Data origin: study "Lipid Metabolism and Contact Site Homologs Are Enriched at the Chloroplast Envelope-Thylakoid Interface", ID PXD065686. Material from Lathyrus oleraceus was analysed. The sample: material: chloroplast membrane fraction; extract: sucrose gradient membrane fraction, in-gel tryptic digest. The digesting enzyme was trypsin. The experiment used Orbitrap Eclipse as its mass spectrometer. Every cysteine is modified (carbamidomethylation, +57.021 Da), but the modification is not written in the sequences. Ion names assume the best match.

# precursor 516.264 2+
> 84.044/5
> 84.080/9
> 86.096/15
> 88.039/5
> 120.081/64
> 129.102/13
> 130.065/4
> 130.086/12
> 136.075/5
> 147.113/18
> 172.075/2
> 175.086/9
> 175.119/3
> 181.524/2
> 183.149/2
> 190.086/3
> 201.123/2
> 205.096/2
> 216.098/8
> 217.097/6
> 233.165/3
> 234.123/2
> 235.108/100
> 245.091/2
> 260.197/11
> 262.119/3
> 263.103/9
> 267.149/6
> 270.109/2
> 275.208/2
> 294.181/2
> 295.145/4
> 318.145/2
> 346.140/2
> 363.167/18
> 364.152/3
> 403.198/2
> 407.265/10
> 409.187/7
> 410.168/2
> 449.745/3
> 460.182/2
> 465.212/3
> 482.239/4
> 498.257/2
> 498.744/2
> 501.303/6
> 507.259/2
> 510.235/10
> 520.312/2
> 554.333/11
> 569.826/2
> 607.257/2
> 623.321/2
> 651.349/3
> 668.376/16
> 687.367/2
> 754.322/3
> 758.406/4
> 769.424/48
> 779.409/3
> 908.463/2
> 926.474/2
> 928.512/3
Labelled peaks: a2 at 235.108, imm F at 120.081, y6 at 769.424, y1 at 147.113, FTN internal at 363.167, y5 at 668.376, imm L/I at 86.096, y1-H2O at 129.102, y1-NH3 at 130.086, y2 at 260.197, y4 at 554.333, FTNF internal at 510.235, y3 at 407.265, imm K-NH3 at 84.080, b2 at 263.103, TN internal at 216.098, NFF internal at 409.187, a1 at 88.039, y5-NH3 at 651.349, NF internal at 262.119, b6-H2O at 754.322, y7-H2O²⁺ at 449.745, b3 at 364.152, b3-H2O at 346.140, p-H2O²⁺ at 507.259, NF-CO internal at 234.123, b5-H2O at 607.257, b4-H2O at 460.182, b2-H2O at 245.091
Plausible peptides:
1. DFTNFFIK - very strong, 99%
Monoisotopic mass: 1030.5124 Da
Share of listed intensity explained: 79%
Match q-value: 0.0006
Likely interfering peptide: FFDPLGLAADPEKK, 3+, precursor 516.61. Ions: y2 at 275.208, b2 at 295.145, b3 at 410.168, y4 at 501.303, y6 at 687.367, y7 at 758.406, y9 at 928.512